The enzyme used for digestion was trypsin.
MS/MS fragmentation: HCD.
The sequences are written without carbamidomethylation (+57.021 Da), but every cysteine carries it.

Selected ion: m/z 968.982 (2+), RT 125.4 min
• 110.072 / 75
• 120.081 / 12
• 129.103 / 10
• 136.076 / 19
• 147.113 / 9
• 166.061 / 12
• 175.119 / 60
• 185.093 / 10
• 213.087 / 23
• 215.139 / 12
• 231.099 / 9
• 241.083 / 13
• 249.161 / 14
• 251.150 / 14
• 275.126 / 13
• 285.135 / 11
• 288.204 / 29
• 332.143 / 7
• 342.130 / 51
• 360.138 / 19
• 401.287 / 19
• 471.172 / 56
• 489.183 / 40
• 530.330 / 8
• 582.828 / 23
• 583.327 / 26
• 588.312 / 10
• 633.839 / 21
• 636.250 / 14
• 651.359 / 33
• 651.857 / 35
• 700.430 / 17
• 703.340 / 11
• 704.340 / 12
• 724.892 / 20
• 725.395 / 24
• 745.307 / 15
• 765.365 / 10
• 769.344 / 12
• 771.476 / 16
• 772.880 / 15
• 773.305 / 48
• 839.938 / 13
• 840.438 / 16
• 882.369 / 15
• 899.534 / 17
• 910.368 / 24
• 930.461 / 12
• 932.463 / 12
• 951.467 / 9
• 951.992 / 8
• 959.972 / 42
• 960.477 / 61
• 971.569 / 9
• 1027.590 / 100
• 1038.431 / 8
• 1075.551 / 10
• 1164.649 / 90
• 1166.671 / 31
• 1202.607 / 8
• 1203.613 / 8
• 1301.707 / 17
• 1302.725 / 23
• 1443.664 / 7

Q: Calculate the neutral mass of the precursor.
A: The calculation (m/z − 1.00728) × 2 returns 1935.949 Da.

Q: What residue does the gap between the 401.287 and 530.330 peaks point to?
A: Observed difference: 129.043. Matching residue: glutamate (E). Residue mass: 129.043.

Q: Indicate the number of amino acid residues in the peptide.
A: Its length is 17 residues.

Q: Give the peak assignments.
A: {"y10": 1027.590, "y11": 1164.649, "imm. H": 110.072, "precursor-18^2 isotope": 960.477, "y1": 175.119, "b4-18": 471.172, "b3-18": 342.130, "b6": 773.305, "precursor-18^2": 959.972, "b4": 489.183, "y12^2 isotope": 651.857, "y12^2": 651.359, "y2": 288.204, "y11^2 isotope": 583.327, "b7": 910.368, "y13^2 isotope": 725.395, "y11^2": 582.828, "y13^2": 724.892, "y3": 401.287, "b3": 360.138, "y6": 700.430, "y12": 1301.707, "y8": 899.534, "y15^2 isotope": 840.438, "y7": 771.476, "a7": 882.369, "b5": 636.250, "internal HH": 275.126, "y15^2": 839.938, "b2-18": 241.083, "imm. F": 120.081, "internal FH": 285.135, "a2": 231.099, "y4": 530.330, "b9": 1038.431, "a3": 332.143}

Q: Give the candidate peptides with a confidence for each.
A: [Acetyl]-SETEFHHGAQAGLELLR (very strong, 99%)